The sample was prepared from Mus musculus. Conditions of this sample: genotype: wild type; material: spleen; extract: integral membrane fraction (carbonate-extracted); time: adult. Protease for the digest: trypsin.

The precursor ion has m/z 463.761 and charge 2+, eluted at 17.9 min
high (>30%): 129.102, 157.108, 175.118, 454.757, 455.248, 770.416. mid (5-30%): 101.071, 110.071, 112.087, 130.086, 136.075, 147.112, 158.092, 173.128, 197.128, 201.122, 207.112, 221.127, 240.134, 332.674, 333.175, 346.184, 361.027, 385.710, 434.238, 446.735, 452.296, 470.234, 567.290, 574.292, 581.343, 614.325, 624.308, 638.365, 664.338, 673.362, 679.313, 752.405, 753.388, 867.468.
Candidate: RPVVEGNR
Conf.: 99%
Next best: n/a
Bond coverage: 7 of 7
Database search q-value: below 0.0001
Source protein: Phospholipase D1 (Pld1, Q9Z280)
Location: 391-398
Species: Mus musculus
Residues the ladder does not order: none
Fragment ions:
  112.087 R-NH3 immonium
  157.108 y1-H2O
  158.092 y1-NH3
  175.118 y1
  197.128 int(PV)
  346.184 y3
  385.710 y7^2
  452.296 b4
  454.757 precursor-H2O^2
  455.248 precursor-NH3^2
  574.292 y5
  581.343 b5
  638.365 b6
  673.362 y6
  752.405 b7
  753.388 y7-NH3
  770.416 y7